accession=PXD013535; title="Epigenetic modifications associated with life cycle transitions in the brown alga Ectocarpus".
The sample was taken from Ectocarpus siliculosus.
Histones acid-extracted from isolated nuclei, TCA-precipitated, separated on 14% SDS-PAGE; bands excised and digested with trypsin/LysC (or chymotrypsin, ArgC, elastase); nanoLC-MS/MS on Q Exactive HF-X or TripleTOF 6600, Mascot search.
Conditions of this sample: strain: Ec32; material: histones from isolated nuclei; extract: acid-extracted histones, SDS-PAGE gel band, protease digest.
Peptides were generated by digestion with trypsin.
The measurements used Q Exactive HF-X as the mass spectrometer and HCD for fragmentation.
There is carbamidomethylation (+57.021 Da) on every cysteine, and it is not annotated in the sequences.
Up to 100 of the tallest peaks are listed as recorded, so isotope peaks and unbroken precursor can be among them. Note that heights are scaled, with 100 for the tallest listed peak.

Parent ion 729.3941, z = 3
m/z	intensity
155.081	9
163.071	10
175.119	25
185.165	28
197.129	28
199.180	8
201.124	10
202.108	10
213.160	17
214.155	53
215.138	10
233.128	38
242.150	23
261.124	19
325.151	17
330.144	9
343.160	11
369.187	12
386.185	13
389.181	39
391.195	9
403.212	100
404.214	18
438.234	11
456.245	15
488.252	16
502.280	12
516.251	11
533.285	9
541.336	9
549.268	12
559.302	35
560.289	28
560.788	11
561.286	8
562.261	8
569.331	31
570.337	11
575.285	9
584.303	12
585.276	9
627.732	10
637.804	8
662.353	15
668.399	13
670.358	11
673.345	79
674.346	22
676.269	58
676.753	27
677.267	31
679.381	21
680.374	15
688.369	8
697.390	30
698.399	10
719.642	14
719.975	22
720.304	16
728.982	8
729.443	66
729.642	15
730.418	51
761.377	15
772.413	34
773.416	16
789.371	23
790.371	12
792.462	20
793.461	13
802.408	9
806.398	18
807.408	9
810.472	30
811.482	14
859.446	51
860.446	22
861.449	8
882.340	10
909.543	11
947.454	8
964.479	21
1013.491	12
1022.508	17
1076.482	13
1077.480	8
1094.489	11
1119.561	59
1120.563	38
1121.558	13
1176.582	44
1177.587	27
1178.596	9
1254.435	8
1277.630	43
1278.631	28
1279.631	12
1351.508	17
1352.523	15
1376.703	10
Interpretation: QLPSGTLLVTGPYSVNGVPMR - 99%
Modified residues: none | Molecular formula: C97H160N26O29S | Error: +1.8 ppm | Protein match: 60S ribosomal protein L6 (Esi_0055_0025, D7G468) | Position in protein: 61-81 | Organism: Ectocarpus siliculosus
Assigned peaks: internal-GP at 155.081, y1 at 175.119, internal-LV-CO at 185.165, internal-VP at 197.129, internal-VT at 201.124, y3^2+ at 202.108, internal-LV at 213.160, a2 at 214.155, internal-TL at 215.138, internal-PY-CO at 233.128, b2 at 242.150, internal-PY at 261.124, internal-PSGT at 343.160, y3-NH3 at 386.185, y3 at 403.212, y3 isotope at 404.214, internal-PSGTL at 456.245, y4 at 502.280, y5 at 559.302, y10^2+ at 560.289, y10^2+ isotope at 560.788, y10^2+ 2nd isotope at 561.286, internal-PSGTLL at 569.331, internal-PSGTLL isotope at 570.337, b6 at 584.303, y6 at 673.345, y6 isotope at 674.346, b7-H2O at 679.381, b7 at 697.390, b7 isotope at 698.399, y7 at 772.413, y7 isotope at 773.416, b8-H2O at 792.462, b8-H2O isotope at 793.461, b8 at 810.472, b8 isotope at 811.482, y8 at 859.446, y8 isotope at 860.446, y8 2nd isotope at 861.449, b9 at 909.543, y9 at 1022.508, y10 at 1119.561, y10 isotope at 1120.563, y10 2nd isotope at 1121.558, y11 at 1176.582, y11 isotope at 1177.587, y11 2nd isotope at 1178.596, y12 at 1277.630, y12 isotope at 1278.631, y12 2nd isotope at 1279.631, y13 at 1376.703